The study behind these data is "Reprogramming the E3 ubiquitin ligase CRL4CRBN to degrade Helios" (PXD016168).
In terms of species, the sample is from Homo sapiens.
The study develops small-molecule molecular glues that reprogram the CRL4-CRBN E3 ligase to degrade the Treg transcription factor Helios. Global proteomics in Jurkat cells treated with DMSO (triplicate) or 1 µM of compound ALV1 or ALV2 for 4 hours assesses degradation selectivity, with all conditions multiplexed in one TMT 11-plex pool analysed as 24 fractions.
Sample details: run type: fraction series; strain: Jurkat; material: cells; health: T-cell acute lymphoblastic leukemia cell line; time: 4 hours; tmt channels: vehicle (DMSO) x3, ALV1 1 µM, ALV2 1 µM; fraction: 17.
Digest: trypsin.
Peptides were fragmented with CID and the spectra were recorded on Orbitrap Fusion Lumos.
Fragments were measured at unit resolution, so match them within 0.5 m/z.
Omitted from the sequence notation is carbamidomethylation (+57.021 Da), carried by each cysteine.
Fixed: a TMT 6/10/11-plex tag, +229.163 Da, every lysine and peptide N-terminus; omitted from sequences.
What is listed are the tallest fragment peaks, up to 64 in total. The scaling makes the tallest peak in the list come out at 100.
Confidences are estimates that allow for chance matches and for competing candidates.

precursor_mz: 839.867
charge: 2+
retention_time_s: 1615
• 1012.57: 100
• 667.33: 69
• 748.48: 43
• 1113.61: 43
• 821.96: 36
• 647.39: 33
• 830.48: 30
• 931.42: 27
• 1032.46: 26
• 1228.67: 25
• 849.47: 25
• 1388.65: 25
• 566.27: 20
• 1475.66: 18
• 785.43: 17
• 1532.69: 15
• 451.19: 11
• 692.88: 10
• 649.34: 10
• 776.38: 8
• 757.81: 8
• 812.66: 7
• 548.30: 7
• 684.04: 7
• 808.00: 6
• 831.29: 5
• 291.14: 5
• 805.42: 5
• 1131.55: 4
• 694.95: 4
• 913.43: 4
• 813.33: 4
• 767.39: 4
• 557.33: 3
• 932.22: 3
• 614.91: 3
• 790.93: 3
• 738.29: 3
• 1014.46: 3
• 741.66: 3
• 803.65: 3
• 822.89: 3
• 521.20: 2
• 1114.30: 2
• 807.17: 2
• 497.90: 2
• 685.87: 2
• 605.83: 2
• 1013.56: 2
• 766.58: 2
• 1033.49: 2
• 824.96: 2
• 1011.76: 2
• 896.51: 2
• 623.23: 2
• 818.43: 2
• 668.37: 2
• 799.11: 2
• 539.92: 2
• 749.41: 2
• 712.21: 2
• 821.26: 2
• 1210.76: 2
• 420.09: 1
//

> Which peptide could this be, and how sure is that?
GNM(+15.99)VTTYTDCSGQ
Confidence: 99%

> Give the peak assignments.
| m/z | ion |
|---|---|
| 1012.57 | b7 |
| 667.33 | y6 |
| 748.48 | b5 |
| 1113.61 | b8 |
| 647.39 | b4 |
| 830.48 | y7 |
| 931.42 | y8 |
| 1032.46 | y9 |
| 1228.67 | b9 |
| 849.47 | b6 |
| 1388.65 | b10 |
| 566.27 | y5 |
| 1475.66 | b11 |
| 1532.69 | b12 |
| 451.19 | y4 |
| 649.34 | y6-H2O |
| 548.30 | b3 |
| 831.29 | y7 13C |
| 291.14 | y3 |
| 1131.55 | y10 |
| 913.43 | y8-H2O |
| 813.33 | y7-NH3 |
| 932.22 | y8 13C |
| 1014.46 | y9-H2O |
| 1013.56 | b7 13C |
| 1033.49 | y9 13C |
| 668.37 | y6 13C |
| 749.41 | b5 13C |

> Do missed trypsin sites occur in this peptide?
No missed cleavages.

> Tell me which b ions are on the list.
b3, b4, b5, b6, b7, b8, b9, b10, b11 and b12.